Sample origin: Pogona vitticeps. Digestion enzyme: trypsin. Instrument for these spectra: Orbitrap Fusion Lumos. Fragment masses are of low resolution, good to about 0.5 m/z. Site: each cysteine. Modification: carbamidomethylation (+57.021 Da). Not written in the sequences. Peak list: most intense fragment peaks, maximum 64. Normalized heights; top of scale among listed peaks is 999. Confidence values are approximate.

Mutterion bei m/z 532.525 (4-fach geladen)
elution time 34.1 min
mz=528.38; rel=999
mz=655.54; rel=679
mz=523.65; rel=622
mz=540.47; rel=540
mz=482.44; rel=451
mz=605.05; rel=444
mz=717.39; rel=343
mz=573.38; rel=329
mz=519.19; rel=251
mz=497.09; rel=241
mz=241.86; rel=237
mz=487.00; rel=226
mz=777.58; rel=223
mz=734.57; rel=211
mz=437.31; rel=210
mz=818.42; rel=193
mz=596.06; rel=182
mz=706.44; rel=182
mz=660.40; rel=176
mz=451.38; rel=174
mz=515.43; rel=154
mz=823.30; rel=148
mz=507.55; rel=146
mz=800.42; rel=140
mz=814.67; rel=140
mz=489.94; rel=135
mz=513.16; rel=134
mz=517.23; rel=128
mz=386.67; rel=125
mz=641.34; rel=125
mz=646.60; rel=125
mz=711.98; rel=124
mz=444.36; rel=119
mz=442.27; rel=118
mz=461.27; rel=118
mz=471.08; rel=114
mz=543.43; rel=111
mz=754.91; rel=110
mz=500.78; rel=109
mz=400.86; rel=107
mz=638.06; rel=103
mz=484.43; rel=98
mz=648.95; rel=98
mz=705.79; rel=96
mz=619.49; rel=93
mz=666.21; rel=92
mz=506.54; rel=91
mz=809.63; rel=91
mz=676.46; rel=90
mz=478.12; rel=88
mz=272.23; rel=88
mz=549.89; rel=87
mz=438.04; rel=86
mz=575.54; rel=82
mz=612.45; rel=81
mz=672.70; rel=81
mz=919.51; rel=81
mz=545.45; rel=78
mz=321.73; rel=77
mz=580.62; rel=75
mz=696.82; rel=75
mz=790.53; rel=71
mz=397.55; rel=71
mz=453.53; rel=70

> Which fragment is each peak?
241.86,y4²⁺
272.23,y2
321.73,b6-H2O²⁺
444.36,b4
453.53,y8²⁺
482.44,y4
528.38,parent-H2O⁴⁺
540.47,y10²⁺
545.45,a5
573.38,b5
605.05,y11²⁺
619.49,y5
655.54,y12²⁺
660.40,b6
696.82,y13-H2O²⁺
706.44,y6
717.39,b7
734.57,y14²⁺
754.91,b15²⁺
777.58,y7
790.53,a8
800.42,b8-H2O
818.42,b8
919.51,b9

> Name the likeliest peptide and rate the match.
RSLSESGTTESSKASHPLPR (99%)